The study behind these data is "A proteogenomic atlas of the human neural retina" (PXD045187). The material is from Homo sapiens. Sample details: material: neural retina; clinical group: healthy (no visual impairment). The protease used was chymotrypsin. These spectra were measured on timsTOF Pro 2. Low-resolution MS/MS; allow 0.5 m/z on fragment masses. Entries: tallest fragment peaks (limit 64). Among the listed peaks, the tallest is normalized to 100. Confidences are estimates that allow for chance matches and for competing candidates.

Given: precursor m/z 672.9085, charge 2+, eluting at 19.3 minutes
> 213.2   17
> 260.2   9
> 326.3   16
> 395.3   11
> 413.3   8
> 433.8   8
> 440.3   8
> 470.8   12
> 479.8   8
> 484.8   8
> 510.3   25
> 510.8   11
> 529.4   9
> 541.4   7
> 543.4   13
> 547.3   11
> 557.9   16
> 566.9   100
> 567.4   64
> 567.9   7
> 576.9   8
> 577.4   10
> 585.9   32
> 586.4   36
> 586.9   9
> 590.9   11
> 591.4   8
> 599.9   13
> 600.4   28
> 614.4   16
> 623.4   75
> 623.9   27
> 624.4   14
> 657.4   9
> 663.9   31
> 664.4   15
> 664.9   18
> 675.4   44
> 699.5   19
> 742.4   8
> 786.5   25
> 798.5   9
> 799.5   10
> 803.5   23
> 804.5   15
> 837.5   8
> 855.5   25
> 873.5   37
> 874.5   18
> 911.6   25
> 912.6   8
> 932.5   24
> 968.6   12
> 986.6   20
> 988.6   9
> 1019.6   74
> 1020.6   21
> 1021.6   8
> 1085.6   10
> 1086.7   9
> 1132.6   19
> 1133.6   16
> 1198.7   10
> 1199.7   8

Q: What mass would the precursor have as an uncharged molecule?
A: A neutral mass of 1343.802 Da follows from (m/z − 1.00728) × 2.

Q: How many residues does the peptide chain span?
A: Residue count: 12.

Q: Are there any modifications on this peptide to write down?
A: Nope.

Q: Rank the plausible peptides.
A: VLLSEKKISSIQ 99%

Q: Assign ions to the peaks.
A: 260.2 is y_2; 547.3 is y_5; 675.4 is y_6; 803.5 is y_7; 932.5 is y_8; 1019.6 is y_9; 510.3 is y_9++; 1132.6 is y_10; 566.9 is y_10++; 623.4 is y_11++; 213.2 is b_2; 326.3 is b_3; 413.3 is b_4; 798.5 is b_7; 911.6 is b_8; 1085.6 is b_10; 543.4 is b_10++; 1198.7 is b_11; 599.9 is b_11++; 657.4 is y_6-H2O; 786.5 is y_7-NH3; 395.3 is b_4-H2O; 663.9 is prec-H2O++; 804.5 is y_7 iso1; 912.6 is b_8 iso1; 1020.6 is y_9 iso1; 1133.6 is y_10 iso1; 1199.7 is b_11 iso1